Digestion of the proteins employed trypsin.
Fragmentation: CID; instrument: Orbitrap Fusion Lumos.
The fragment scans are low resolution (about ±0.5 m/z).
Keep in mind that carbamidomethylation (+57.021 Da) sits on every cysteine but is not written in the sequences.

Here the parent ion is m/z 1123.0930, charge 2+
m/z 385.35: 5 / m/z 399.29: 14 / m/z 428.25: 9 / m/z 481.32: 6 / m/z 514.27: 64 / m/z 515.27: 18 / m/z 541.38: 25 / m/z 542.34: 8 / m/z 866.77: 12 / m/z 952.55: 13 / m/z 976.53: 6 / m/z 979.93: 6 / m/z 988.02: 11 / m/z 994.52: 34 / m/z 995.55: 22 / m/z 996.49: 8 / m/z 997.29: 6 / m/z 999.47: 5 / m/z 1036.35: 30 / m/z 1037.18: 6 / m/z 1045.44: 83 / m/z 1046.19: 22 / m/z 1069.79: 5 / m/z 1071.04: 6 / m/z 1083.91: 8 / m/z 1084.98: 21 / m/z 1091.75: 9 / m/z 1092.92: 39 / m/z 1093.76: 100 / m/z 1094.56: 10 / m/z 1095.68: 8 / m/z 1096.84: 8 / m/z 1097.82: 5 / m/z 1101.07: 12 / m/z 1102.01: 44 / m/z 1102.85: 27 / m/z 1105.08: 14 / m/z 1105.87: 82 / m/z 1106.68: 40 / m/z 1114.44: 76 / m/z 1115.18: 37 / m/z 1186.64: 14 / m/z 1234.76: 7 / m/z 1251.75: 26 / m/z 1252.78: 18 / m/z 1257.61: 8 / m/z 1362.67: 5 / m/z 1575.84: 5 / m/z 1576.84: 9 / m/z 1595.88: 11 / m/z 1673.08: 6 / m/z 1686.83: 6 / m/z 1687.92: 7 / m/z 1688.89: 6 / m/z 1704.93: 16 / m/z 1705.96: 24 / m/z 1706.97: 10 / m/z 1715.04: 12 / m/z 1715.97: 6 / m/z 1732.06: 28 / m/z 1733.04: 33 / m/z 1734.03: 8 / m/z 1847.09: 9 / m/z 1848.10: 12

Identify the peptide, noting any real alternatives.
LREDFGFEGTPVQVEIRPR (99%)

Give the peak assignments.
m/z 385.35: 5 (?) / m/z 399.29: 14 (b3) / m/z 428.25: 9 (y3) / m/z 481.32: 6 (?) / m/z 514.27: 64 (b4) / m/z 515.27: 18 (b4 isotope) / m/z 541.38: 25 (y4) / m/z 542.34: 8 (y4 isotope) / m/z 866.77: 12 (y15 2+) / m/z 952.55: 13 (?) / m/z 976.53: 6 (b8-H2O) / m/z 979.93: 6 (?) / m/z 988.02: 11 (?) / m/z 994.52: 34 (b8) / m/z 995.55: 22 (b8 isotope) / m/z 996.49: 8 (?) / m/z 997.29: 6 (?) / m/z 999.47: 5 (?) / m/z 1036.35: 30 (b18 2+) / m/z 1037.18: 6 (?) / m/z 1045.44: 83 (?) / m/z 1046.19: 22 (?) / m/z 1069.79: 5 (?) / m/z 1071.04: 6 (?) / m/z 1083.91: 8 (?) / m/z 1084.98: 21 (?) / m/z 1091.75: 9 (?) / m/z 1092.92: 39 (?) / m/z 1093.76: 100 (y9) / m/z 1094.56: 10 (?) / m/z 1095.68: 8 (?) / m/z 1096.84: 8 (?) / m/z 1097.82: 5 (?) / m/z 1101.07: 12 (?) / m/z 1102.01: 44 (?) / m/z 1102.85: 27 (?) / m/z 1105.08: 14 (?) / m/z 1105.87: 82 (?) / m/z 1106.68: 40 (?) / m/z 1114.44: 76 (precursor-H2O 2+) / m/z 1115.18: 37 (?) / m/z 1186.64: 14 (?) / m/z 1234.76: 7 (y11-NH3) / m/z 1251.75: 26 (y11) / m/z 1252.78: 18 (y11 isotope) / m/z 1257.61: 8 (?) / m/z 1362.67: 5 (y12-H2O) / m/z 1575.84: 5 (b14) / m/z 1576.84: 9 (?) / m/z 1595.88: 11 (?) / m/z 1673.08: 6 (?) / m/z 1686.83: 6 (b15-H2O) / m/z 1687.92: 7 (?) / m/z 1688.89: 6 (?) / m/z 1704.93: 16 (b15) / m/z 1705.96: 24 (?) / m/z 1706.97: 10 (?) / m/z 1715.04: 12 (y15-NH3) / m/z 1715.97: 6 (y15-NH3 isotope) / m/z 1732.06: 28 (y15) / m/z 1733.04: 33 (y15 isotope) / m/z 1734.03: 8 (?) / m/z 1847.09: 9 (y16) / m/z 1848.10: 12 (y16 isotope)

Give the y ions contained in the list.
y3, y4, y9, y11, y15 and y16.